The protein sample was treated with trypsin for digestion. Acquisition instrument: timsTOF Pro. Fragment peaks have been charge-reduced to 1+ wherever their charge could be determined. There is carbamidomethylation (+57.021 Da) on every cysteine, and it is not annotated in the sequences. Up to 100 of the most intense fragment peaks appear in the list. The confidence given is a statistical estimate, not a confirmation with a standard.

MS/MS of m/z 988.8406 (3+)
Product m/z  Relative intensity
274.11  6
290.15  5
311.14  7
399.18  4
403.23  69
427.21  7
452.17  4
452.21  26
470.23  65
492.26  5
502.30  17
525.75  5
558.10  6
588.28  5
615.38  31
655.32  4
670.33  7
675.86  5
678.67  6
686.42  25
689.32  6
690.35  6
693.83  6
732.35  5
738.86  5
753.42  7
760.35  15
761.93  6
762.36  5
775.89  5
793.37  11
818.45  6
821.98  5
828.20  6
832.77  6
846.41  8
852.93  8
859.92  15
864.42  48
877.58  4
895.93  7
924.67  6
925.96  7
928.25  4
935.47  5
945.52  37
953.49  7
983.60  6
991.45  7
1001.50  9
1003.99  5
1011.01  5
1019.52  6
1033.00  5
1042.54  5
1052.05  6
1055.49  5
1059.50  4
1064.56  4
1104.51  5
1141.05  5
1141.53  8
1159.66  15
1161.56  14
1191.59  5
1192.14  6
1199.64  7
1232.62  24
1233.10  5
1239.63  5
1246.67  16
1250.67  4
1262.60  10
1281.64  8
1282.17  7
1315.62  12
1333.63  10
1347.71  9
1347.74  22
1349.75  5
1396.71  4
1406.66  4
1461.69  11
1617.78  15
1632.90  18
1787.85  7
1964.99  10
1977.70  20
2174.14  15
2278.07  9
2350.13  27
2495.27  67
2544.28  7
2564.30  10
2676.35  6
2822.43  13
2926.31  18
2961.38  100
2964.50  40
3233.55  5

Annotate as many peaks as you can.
[(403.23, "y3"), (502.30, "y4"), (615.38, "y5"), (686.42, "y6"), (945.52, "y8"), (1159.66, "y9"), (1246.67, "y10"), (1347.74, "y11"), (1199.64, "y23²⁺"), (2495.27, "y24"), (2822.43, "y27"), (470.23, "b5"), (793.37, "b8"), (864.42, "b9"), (1161.56, "b12"), (1262.60, "b13"), (1333.63, "b14"), (1461.69, "b16"), (1617.78, "b18"), (2350.13, "b24"), (1281.64, "b26²⁺"), (1042.54, "y20-NH3²⁺"), (1239.63, "y24-NH3²⁺"), (452.21, "b5-H2O"), (846.41, "b9-H2O"), (1315.62, "b14-H2O"), (1787.85, "b20-H2O"), (1001.50, "b21-H2O²⁺"), (2544.28, "b26-H2O"), (2964.50, "p")]

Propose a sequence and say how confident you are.
AAPTEPPEAPEATAAGGVTSK(hib)QMALVLDR
Certainty: good, 90%

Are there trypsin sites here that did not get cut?
The peptide contains none.

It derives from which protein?
Triokinase/FMN cyclase (Tkfc, Q8VC30), residues 352 to 380.

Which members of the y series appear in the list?
y3, y4, y5, y6, y8, y9, y10, y11, y23, y24 and y27.

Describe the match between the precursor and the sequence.
m/z (calc) = 988.8376; error = +3.0 ppm.